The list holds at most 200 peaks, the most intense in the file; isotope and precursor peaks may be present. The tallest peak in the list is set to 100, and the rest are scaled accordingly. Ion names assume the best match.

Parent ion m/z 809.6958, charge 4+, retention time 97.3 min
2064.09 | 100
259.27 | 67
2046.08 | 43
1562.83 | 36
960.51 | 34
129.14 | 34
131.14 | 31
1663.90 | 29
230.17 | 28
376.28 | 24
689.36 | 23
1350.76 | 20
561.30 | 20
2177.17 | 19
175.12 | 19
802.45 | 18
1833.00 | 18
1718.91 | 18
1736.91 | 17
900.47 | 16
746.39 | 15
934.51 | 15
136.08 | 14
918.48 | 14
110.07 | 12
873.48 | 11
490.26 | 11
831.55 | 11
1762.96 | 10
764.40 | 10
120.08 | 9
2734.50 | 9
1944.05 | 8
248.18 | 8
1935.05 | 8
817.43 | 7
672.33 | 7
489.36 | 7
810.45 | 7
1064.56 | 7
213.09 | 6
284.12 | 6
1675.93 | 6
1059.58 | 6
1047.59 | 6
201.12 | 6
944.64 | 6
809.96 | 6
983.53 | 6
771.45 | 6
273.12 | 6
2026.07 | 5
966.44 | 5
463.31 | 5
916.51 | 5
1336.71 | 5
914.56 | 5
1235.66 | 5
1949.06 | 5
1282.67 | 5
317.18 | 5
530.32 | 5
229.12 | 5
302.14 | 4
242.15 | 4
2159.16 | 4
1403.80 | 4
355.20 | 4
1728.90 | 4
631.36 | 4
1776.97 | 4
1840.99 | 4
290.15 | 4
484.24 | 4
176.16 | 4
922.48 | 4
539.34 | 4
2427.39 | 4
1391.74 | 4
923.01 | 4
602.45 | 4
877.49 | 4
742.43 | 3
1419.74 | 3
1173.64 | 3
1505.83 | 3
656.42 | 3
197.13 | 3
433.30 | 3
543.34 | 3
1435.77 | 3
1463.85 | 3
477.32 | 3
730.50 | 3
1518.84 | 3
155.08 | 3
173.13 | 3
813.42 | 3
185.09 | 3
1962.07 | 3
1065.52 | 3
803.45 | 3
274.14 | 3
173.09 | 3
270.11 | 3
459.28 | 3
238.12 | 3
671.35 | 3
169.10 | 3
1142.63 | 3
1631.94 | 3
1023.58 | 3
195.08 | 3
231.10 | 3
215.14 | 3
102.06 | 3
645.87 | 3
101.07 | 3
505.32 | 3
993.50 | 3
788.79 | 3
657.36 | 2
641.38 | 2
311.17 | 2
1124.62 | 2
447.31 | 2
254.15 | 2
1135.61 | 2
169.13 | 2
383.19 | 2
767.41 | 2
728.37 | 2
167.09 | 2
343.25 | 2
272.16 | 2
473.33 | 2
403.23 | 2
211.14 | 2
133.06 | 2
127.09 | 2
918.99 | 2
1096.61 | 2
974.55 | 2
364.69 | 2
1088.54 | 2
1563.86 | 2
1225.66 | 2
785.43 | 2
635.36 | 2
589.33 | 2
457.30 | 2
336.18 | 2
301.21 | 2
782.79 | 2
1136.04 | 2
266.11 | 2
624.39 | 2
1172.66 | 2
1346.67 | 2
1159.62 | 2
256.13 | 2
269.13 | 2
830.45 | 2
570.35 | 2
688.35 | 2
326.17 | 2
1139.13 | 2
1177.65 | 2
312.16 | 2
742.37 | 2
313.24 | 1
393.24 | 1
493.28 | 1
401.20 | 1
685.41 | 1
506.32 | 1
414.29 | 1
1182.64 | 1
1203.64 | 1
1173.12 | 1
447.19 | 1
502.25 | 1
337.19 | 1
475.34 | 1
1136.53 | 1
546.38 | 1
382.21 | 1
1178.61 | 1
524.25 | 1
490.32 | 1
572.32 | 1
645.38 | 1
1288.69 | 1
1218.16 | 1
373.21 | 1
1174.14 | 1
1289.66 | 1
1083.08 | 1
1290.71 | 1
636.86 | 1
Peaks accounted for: {"101.07": "imm Q", "102.06": "a_1", "129.14": "reporter", "131.14": "reporter", "155.08": "internal TA-18", "169.10": "internal AP", "173.09": "internal TA", "173.13": "internal VT-28", "175.12": "y_1", "201.12": "internal VT", "213.09": "b_2-18", "229.12": "internal ID", "230.17": "whole tag", "231.10": "b_2", "242.15": "internal LQ", "254.15": "internal TAV-18", "272.16": "internal TAV", "273.12": "y_2-17", "274.14": "a_3", "284.12": "b_3-18", "290.15": "y_2", "302.14": "b_3", "373.21": "a_4", "383.19": "b_4-18", "401.20": "b_4", "403.23": "y_3", "484.24": "b_5-18", "490.26": "y_4", "502.25": "b_5", "561.30": "y_5", "570.35": "internal PDK[+229.1629]", "641.38": "internal PDK[+229.1629]A", "671.35": "y_6-18", "672.33": "y_6-17", "689.36": "y_6", "802.45": "y_7", "803.45": "y_7+i", "873.48": "y_8", "918.48": "b_15(2+)", "918.99": "b_15(2+)+i", "960.51": "y_9", "1059.58": "y_10", "1083.08": "y_20(2+)", "1124.62": "b_9-18", "1142.63": "b_9", "1172.66": "y_11", "1173.12": "b_20-18(2+)", "1736.91": "b_14", "1949.06": "b_16", "2046.08": "b_17-18", "2064.09": "b_17", "2159.16": "b_18-18", "2177.17": "b_18", "2734.50": "y_23"}
Matches:
#1 ETAVTPDK[+229.1629]APPREDVIDLVSALQASIDR (probable)
Mods: a TMT 6/10/11-plex tag on K8 | Chemical formula: C137[13C]4H236N37[15N]O48 | Error: +7.5 ppm | Bonds covered: 20 of 27 | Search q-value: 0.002 | Precursor neutral mass: 3234.754 Da

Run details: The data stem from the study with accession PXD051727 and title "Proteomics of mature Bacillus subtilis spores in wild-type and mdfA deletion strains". Derived from Bacillus subtilis PY79. Experimental condition: strain: PY79; material: mature spores; extract: high pH reversed-phase peptide fraction; fraction: 4. Proteins were proteolysed with trypsin. The peptides were measured on Orbitrap Fusion.